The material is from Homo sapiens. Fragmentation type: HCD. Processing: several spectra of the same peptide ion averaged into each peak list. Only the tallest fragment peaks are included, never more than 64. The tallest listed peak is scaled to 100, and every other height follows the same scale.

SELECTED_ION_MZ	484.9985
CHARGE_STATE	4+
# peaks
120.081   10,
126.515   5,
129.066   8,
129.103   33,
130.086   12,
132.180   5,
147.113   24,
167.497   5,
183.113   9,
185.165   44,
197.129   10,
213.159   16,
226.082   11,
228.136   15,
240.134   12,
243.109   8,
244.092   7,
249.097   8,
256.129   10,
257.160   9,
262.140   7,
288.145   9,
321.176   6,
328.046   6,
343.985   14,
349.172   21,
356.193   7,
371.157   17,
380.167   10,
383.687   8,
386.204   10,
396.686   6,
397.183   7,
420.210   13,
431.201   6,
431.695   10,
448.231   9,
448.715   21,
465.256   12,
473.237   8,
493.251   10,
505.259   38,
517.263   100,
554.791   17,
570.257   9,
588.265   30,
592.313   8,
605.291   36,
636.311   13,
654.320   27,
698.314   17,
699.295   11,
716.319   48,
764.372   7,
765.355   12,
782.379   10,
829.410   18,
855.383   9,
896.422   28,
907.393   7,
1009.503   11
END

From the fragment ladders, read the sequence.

The precursor at m/z 484.9985, charge 4+, has a neutral mass of 1935.965 Da.

y series, C-terminal residue first, counted from water plus a proton (19.018):
y1 147.113: +128.095 = K
y2 262.140: +115.027 = D
y3 349.172: +87.032 = S
y4 420.210: +71.038 = A
y5 517.263: +97.053 = P
y6 654.320: +137.057 = H
y7 782.379: +128.059 = Q
y8 896.422: +114.043 = N
y9 1009.503: +113.081 = L/I
Last y ion to MH+: 927.47 = a gap, left open

For the b series, read from the N-terminus and start from a proton (1.007):
b2 257.160: +256.153 = a gap that could be K + Q
b3 386.204: +129.044 = E
b4 473.237: +87.033 = S
b5 588.265: +115.028 = D
b6 716.319: +128.054 = Q
b7 829.410: +113.091 = L/I

Across the two ladders, b 829.410 to the complement of y 1009.503: 99.07 = V

Together the steps give <256.153>ESDQLVLNQHPASDK, with each open stretch written as its mass. L stands for leucine or isoleucine, which have the same mass.

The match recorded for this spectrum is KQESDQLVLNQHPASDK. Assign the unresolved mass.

KQ accounts for the 256.153 gap (calc. 256.154).
Whole peptide: calculated 1935.965 Da, measured 1935.965.

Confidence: 0.99
Peak annotations: {"147.11": "y1", "262.14": "y2", "349.17": "y3", "420.21": "y4", "517.26": "y5", "654.32": "y6", "782.38": "y7", "896.42": "y8", "448.72": "y8++", "1009.50": "y9", "505.26": "y9++", "554.79": "y10++", "257.16": "b2", "386.20": "b3", "473.24": "b4", "588.27": "b5", "716.32": "b6", "829.41": "b7", "129.10": "y1-H2O", "130.09": "y1-NH3", "636.31": "y6-H2O", "764.37": "y7-H2O", "765.36": "y7-NH3", "240.13": "b2-NH3", "120.08": "b2-H2O++", "570.26": "b5-H2O", "698.31": "b6-H2O", "699.30": "b6-NH3", "185.17": "int. LV-CO", "213.16": "int. LV", "228.14": "int. LN", "243.11": "int. NQ", "244.09": "int. DQ", "256.13": "int. PAS", "356.19": "int. LNQ", "371.16": "int. PASD", "380.17": "int. NQH", "493.25": "int. LNQH"}